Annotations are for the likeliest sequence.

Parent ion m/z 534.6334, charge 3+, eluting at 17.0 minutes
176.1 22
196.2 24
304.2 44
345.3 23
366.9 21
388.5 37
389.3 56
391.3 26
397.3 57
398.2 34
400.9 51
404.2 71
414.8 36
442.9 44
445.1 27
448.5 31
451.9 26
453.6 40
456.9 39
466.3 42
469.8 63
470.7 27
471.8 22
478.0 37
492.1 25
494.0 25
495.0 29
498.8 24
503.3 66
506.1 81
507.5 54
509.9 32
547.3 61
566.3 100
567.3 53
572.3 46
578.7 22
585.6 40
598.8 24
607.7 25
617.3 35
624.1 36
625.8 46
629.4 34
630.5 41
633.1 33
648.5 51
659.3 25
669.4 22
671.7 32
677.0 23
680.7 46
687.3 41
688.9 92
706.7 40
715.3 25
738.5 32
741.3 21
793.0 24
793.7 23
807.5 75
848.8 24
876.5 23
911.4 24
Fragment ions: 304.2 = y2 +ER, 547.3 = y4 +NE, 648.5 = y5 +T, 453.6 = y7^2+ +EK, 509.9 = y8^2+ +I, 566.3 = y9^2+ +L, 617.3 = y10^2+ +T, 492.1 = y12^3+ +IK, 478.0 = b8^2+, 585.6 = b10^2+ +TN
Proposed peptides:
1) QIKTLIEKTNEER, 99%
Elemental formula: C68H120N20O24
Theoretical neutral mass: 1600.8784 Da
Precursor mass error: -0.0 ppm
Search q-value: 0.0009
Protein: Clusterin (CLU, P10909)
Taxon: Homo sapiens
Residues the ladder does not order: I2-K3, E7-K8, E12-R13

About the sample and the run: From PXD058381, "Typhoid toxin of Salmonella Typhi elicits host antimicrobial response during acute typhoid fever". Organism(s): Homo sapiens. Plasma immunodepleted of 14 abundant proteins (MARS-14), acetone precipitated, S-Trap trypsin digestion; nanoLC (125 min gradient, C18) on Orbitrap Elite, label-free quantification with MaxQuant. Sample details: material: blood plasma, immunodepleted of 14 abundant proteins. The proteins underwent trypsin digestion. MS2 spectra: CID, acquired on LTQ Orbitrap Elite. Low-resolution MS/MS; allow 0.5 m/z on fragment masses.